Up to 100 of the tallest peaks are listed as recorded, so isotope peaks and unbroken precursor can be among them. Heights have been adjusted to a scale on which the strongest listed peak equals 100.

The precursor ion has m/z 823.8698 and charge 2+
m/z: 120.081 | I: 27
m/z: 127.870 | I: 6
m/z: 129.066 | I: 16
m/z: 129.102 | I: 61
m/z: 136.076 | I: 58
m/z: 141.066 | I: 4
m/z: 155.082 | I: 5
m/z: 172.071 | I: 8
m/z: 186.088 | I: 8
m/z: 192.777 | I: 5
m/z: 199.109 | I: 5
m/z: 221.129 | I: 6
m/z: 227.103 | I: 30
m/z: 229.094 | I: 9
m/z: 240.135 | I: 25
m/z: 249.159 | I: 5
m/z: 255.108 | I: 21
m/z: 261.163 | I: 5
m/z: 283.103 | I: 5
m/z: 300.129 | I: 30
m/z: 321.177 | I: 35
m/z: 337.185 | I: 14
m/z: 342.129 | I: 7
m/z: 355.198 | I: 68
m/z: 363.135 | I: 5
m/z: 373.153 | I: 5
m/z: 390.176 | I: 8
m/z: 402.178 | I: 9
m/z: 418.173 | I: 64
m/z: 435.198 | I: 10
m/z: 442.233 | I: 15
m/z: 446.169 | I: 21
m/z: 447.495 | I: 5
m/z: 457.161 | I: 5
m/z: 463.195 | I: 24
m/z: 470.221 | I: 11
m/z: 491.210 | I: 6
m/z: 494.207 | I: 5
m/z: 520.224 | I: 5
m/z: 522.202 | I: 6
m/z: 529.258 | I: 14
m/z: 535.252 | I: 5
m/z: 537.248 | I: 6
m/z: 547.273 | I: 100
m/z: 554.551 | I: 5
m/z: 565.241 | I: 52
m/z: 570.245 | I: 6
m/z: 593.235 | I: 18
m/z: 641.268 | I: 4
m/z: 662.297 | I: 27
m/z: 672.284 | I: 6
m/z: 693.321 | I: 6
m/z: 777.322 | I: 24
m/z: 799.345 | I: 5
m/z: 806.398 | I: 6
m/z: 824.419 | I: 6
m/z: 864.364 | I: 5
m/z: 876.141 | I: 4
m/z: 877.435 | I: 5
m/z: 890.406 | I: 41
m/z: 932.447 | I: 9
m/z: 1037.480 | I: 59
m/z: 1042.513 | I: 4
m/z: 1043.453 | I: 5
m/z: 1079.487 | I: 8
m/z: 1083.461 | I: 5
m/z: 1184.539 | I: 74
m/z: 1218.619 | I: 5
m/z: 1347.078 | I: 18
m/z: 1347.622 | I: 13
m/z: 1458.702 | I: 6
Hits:
* AGGNYFFLDDPEKSS (prob. 99%)
Modified residues: none
Elemental formula: C74H103N17O26
Monoisotopic mass: 1645.7260 Da
Protein: Translation initiation factor RLI1 (BJF96_g2267, A0A2J8FH01)
Residues: 593-607
Measured neutral mass: 1645.725 Da
Annotation:
120.081	imm. F
129.066	b2
136.076	imm. Y
172.071	int. GN
186.088	b3
199.109	int. PE-CO
227.103	int. PE
229.094	int. GGN
261.163	int. FL
283.103	b4-NH3
300.129	b4
321.177	y3
337.185	int. PEK-H2O
342.129	int. DPE
355.198	int. PEK
435.198	a5
442.233	int. PEKS
446.169	b5-NH3
457.161	int. DDPE
463.195	b5
491.210	int. FLDD
529.258	y5-H2O
547.273	y5
593.235	b6-NH3
662.297	y6
777.322	y7
890.406	y8
1037.480	y9
1083.461	b10-NH3
1184.539	y10
1347.622	y11

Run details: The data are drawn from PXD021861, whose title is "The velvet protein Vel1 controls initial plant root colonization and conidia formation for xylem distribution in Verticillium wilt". This one is from Verticillium dahliae JR2. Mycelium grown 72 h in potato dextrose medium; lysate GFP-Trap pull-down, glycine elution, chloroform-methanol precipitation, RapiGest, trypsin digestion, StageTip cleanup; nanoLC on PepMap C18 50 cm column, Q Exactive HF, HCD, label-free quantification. Sample details: strain: JR2; material: mycelium; medium: potato dextrose medium; time: 72 h growth; extract: GFP-Trap affinity pull-down. Peptides were produced with trypsin as the protease. Instrument used: Q Exactive HF. Where isotope peaks gave a fragment's charge, it was converted to its singly charged m/z.